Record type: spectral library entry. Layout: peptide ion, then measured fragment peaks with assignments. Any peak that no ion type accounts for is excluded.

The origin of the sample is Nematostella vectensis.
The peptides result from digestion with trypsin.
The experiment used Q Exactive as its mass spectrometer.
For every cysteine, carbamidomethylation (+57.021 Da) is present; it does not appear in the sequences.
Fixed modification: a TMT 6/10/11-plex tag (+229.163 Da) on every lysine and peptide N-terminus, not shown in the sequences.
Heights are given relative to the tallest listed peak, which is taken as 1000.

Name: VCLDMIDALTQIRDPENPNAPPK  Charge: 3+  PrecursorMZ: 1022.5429
- 212.1020 (73) internal-NP
- 230.1693 (838) intact tag
- 283.1386 (37) internal-PNA
- 301.2425 (234) a1
- 329.2372 (295) b1
- 341.1447 (33) internal-PEN
- 376.2742 (539) y1
- 389.1471 (43) internal-CLD
- 461.2724 (36) a2
- 473.3268 (214) y2
- 489.2674 (172) b2
- 552.3678 (45) y3-H2O
- 570.3790 (1000) y3
- 574.3557 (50) a3
- 602.3506 (83) b3
- 641.4156 (170) y4
- 717.3772 (434) b4
- 848.4171 (167) b5
- 852.5098 (212) y6
- 961.5009 (94) b6
- 966.5516 (62) y7
- 1016.5355 (38) p-H2O^3
- 1076.5286 (298) b7
- 1147.5651 (117) b8
- 1192.6470 (172) y9
- 1260.6488 (60) b9
- 1758.9398 (49) b13
- 1805.9629 (42) y14
- 1873.9651 (360) b14
- 1990.0834 (202) y16
- 2100.0557 (88) b16
- 2105.1147 (37) y17
- 2214.1064 (147) b17
- 2349.2361 (85) y19
- 2425.1990 (169) b19
- 2468.2424 (88) a20
- 2496.2354 (167) b20
- 2737.3662 (54) y22
Conf.: confident

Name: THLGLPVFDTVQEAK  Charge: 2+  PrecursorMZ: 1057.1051
- 110.0710 (146) imm H
- 120.0807 (72) imm F
- 197.1277 (58) internal-PV
- 223.1547 (71) internal-HL-CO
- 230.1692 (1000) intact tag
- 251.1494 (110) internal-HL
- 303.2218 (109) a1
- 308.1709 (53) internal-HLG
- 331.2162 (377) b1
- 376.2742 (503) y1
- 421.2549 (43) internal-HLGL
- 440.2793 (159) a2
- 447.3111 (429) y2
- 450.2659 (58) b2-H2O
- 459.2223 (101) internal-PVFD
- 468.2749 (593) b2
- 553.3645 (158) a3
- 576.3530 (246) y3
- 581.3586 (378) b3
- 638.3795 (698) b4
- 704.4105 (217) y4
- 723.4684 (392) a5
- 751.4631 (669) b5
- 803.4813 (88) y5
- 848.5190 (44) b6
- 904.5266 (265) y6
- 919.5913 (40) a7
- 947.5861 (74) b7
- 1019.5545 (75) y7
- 1166.6281 (104) y8
- 1209.6785 (120) b9
- 1292.7220 (55) b10-H2O
- 1362.7406 (453) y10
- 1532.8528 (132) y12
Conf.: confident

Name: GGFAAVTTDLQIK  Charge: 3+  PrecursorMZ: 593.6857
- 101.0709 (85) imm Q
- 120.0805 (263) imm F
- 175.1068 (29) internal-TT-CO
- 183.1119 (50) internal-VT-H2O
- 185.0914 (165) internal-TT-H2O
- 201.1225 (140) internal-VT
- 203.1020 (32) internal-TT
- 214.1540 (28) internal-LQ-CO
- 217.0809 (67) internal-TD
- 229.1174 (34) internal-DL
- 230.1692 (412) intact tag
- 242.1488 (61) internal-LQ
- 287.1898 (45) b1
- 300.1178 (124) internal-TTD-H2O
- 318.1282 (64) internal-TTD
- 344.2111 (39) b2
- 376.2741 (937) y1
- 463.2838 (47) a3
- 489.3575 (564) y2
- 491.2804 (86) b3
- 562.3156 (363) b4
- 599.4041 (66) y3-H2O
- 600.3888 (137) y3-NH3
- 605.3596 (101) a5
- 617.4154 (336) y3
- 633.3528 (1000) b5
- 704.4250 (47) a6
- 730.4984 (69) y4
- 732.4208 (451) b6
- 815.4550 (61) b7-H2O
- 833.4667 (178) b7
- 845.5207 (53) y5
- 946.5712 (48) y6
- 1029.6132 (63) y7-H2O
- 1049.5406 (165) b9
Conf.: confident

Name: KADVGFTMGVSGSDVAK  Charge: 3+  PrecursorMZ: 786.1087
- 104.0528 (55) imm M
- 120.0805 (65) imm F
- 157.0965 (37) internal-VG
- 187.1071 (47) internal-VS
- 230.1693 (479) intact tag
- 290.1158 (39) internal-TMG
- 347.1179 (60) internal-SGSD
- 376.2743 (501) y1
- 447.3112 (509) y2
- 546.3792 (333) y3
- 587.4249 (67) b1
- 658.4633 (40) b2
- 661.4097 (146) y4
- 748.4373 (124) y5
- 773.4890 (779) b3
- 805.4575 (295) y6
- 872.5580 (137) b4
- 874.4794 (47) y7-H2O
- 892.4905 (527) y7
- 929.5786 (323) b5
- 991.5580 (77) y8
- 1048.5706 (172) y9
- 1048.6520 (296) a6
- 1076.6464 (452) b6
- 1149.6984 (161) a7
- 1159.6835 (302) b7-H2O
- 1177.6935 (588) b7
- 1179.6177 (67) y10
- 1280.7401 (59) a8
- 1290.7227 (82) b8-H2O
- 1308.7329 (226) b8
- 1347.7439 (54) b9-H2O
- 1365.7542 (1000) b9
- 1436.8269 (128) a10
- 1464.8231 (171) b10
- 1533.8473 (46) b11-H2O
- 1551.8536 (83) b11
- 1810.9332 (80) b14
Conf.: confident

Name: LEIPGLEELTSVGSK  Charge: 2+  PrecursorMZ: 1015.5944
- 155.0811 (34) internal-PG
- 230.1696 (559) intact tag
- 268.1644 (25) internal-IPG
- 315.2584 (112) a1
- 343.2532 (218) b1
- 376.2746 (180) y1
- 381.2488 (21) internal-IPGL
- 397.2069 (43) internal-EIPG
- 444.3008 (116) a2
- 463.3066 (75) y2
- 472.2956 (1000) b2
- 520.3281 (257) y3
- 526.2492 (46) internal-PGLEE
- 557.3845 (150) a3
- 585.3794 (485) b3
- 619.3962 (87) y4
- 639.3328 (33) internal-PGLEEL
- 682.4309 (16) b4
- 706.4279 (122) y5
- 739.4521 (44) b5
- 807.4760 (103) y6
- 824.5391 (20) a6
- 852.5370 (35) b6
- 920.5604 (53) y7
- 981.5809 (23) b7
- 1049.6005 (50) y8
- 1110.6243 (43) b8
- 1178.6400 (38) y9
- 1223.7091 (23) b9
- 1348.7527 (24) y11
- 1427.7933 (23) y12-H2O
- 1445.8002 (216) y12
Conf.: confident